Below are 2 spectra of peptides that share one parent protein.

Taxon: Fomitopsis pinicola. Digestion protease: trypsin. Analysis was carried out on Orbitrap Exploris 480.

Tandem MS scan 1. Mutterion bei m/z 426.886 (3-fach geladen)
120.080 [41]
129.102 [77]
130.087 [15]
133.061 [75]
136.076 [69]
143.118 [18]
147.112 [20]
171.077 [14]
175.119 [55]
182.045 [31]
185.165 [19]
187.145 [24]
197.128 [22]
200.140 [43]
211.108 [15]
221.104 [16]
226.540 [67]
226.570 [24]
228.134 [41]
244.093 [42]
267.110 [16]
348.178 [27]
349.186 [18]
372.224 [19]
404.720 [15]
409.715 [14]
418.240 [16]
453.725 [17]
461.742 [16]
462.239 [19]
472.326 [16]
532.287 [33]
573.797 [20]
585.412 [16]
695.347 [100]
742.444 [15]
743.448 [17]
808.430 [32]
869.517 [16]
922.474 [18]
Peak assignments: 175.119 [y1], 418.240 [y3], 532.287 [y4], 695.347 [y5], 348.178 [y5(2+)], 808.430 [y6], 404.720 [y6(2+)], 922.474 [y7], 461.742 [y7(2+)], 244.093 [b2], 573.797 [y9-17(2+)], 136.076 [imm(Y)]
Top candidate: DQLNIYNKDR
Posterior probability: 0.99
Other contenders: none found

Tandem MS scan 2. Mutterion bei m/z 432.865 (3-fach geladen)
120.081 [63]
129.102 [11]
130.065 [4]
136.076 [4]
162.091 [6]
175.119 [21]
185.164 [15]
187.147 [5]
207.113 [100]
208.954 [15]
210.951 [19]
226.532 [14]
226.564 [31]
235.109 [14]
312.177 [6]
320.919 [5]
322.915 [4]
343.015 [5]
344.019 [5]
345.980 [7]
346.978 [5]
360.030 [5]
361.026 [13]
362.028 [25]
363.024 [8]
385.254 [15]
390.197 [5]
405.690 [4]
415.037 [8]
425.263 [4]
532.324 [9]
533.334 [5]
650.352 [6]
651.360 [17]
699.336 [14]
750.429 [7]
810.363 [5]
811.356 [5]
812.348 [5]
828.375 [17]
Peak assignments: 175.119 [y1], 312.177 [y2], 425.263 [y3], 699.336 [y5], 828.375 [y6], 235.109 [b2], 810.363 [y6-18], 811.356 [y6-17], 405.690 [y6-18(2+)], 207.113 [a2], 120.081 [imm(F)]
Top candidate: SFSFENC[Carbamidomethyl]LHR
Posterior probability: 0.99
Other contenders: none found

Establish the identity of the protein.
Glycoside hydrolase family 5 domain-containing protein (FOMPIDRAFT_127526, S8EBG0, Fomitopsis schrenkii).

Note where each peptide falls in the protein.
DQLNIYNKDR (320-329), SFSFENCLHR (449-458).

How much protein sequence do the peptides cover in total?
Of 474 residues, they cover 20 (4%).